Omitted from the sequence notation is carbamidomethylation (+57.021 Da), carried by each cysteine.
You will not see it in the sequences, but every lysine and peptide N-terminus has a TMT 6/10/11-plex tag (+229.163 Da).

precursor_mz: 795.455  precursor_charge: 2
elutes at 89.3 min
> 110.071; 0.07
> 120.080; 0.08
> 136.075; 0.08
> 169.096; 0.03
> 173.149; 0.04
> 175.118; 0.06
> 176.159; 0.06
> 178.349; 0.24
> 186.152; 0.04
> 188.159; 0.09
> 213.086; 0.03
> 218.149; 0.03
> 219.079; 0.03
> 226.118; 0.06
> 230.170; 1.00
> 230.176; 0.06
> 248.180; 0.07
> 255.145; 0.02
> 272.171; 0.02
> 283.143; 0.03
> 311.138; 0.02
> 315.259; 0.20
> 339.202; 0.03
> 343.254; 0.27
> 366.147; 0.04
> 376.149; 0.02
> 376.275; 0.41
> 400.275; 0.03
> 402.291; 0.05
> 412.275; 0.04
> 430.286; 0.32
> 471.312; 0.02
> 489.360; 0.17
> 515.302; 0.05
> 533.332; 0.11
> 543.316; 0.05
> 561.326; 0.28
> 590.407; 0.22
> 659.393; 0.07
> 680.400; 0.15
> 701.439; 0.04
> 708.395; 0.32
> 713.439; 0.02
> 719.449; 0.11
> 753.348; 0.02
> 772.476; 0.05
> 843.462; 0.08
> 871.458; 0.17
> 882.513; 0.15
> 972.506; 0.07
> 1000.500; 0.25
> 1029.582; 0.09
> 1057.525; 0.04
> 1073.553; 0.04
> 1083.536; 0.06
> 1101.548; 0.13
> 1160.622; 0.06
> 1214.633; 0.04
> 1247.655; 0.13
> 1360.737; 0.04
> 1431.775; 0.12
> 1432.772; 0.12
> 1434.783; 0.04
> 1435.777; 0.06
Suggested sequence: LSMFYETLK
Match confidence: 0.99
Formula: C69[13C]8H122N12[15N]2O19S; Calculated mass: 1588.8940 Da; Backbone bonds with an ion: 8 of 8; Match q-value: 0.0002; Protein match: InaD-like protein (PATJ, Q8NI35); Species: Homo sapiens; Precursor neutral mass: 1588.895 Da; Order not shown by the fragments: none
Explained peaks:
> 110.071; 0.07 unassigned
> 120.080; 0.08 imm(F)
> 136.075; 0.08 imm(Y)
> 169.096; 0.03 unassigned
> 173.149; 0.04 unassigned
> 175.118; 0.06 unassigned
> 176.159; 0.06 unassigned
> 178.349; 0.24 unassigned
> 186.152; 0.04 unassigned
> 188.159; 0.09 unassigned
> 213.086; 0.03 unassigned
> 218.149; 0.03 unassigned
> 219.079; 0.03 internal SM
> 226.118; 0.06 unassigned
> 230.170; 1.00 whole tag
> 230.176; 0.06 unassigned
> 248.180; 0.07 unassigned
> 255.145; 0.02 unassigned
> 272.171; 0.02 unassigned
> 283.143; 0.03 internal FY-CO
> 311.138; 0.02 internal FY
> 315.259; 0.20 a(1)
> 339.202; 0.03 unassigned
> 343.254; 0.27 b(1)
> 366.147; 0.04 internal SMF
> 376.149; 0.02 unassigned
> 376.275; 0.41 y(1)
> 400.275; 0.03 unassigned
> 402.291; 0.05 a(2)
> 412.275; 0.04 b(2)-H2O
> 430.286; 0.32 b(2)
> 471.312; 0.02 unassigned
> 489.360; 0.17 y(2)
> 515.302; 0.05 unassigned
> 533.332; 0.11 a(3)
> 543.316; 0.05 b(3)-H2O
> 561.326; 0.28 b(3)
> 590.407; 0.22 y(3)
> 659.393; 0.07 unassigned
> 680.400; 0.15 a(4)
> 701.439; 0.04 y(4)-H2O
> 708.395; 0.32 b(4)
> 713.439; 0.02 unassigned
> 719.449; 0.11 y(4)
> 753.348; 0.02 unassigned
> 772.476; 0.05 unassigned
> 843.462; 0.08 a(5)
> 871.458; 0.17 b(5)
> 882.513; 0.15 y(5)
> 972.506; 0.07 a(6)
> 1000.500; 0.25 b(6)
> 1029.582; 0.09 y(6)
> 1057.525; 0.04 unassigned
> 1073.553; 0.04 a(7)
> 1083.536; 0.06 b(7)-H2O
> 1101.548; 0.13 b(7)
> 1160.622; 0.06 y(7)
> 1214.633; 0.04 b(8)
> 1247.655; 0.13 y(8)
> 1360.737; 0.04 unassigned
> 1431.775; 0.12 unassigned
> 1432.772; 0.12 unassigned
> 1434.783; 0.04 unassigned
> 1435.777; 0.06 unassigned

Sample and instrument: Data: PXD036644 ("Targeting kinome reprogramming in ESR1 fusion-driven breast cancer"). Species in the dataset: Homo sapiens and Mus musculus. The sample: material: patient-derived xenograft tumor; clinical group: ER-positive breast cancer; fraction: 05. The proteins were cleaved with trypsin. The measurements used LTQ Orbitrap as the mass spectrometer and HCD for fragmentation.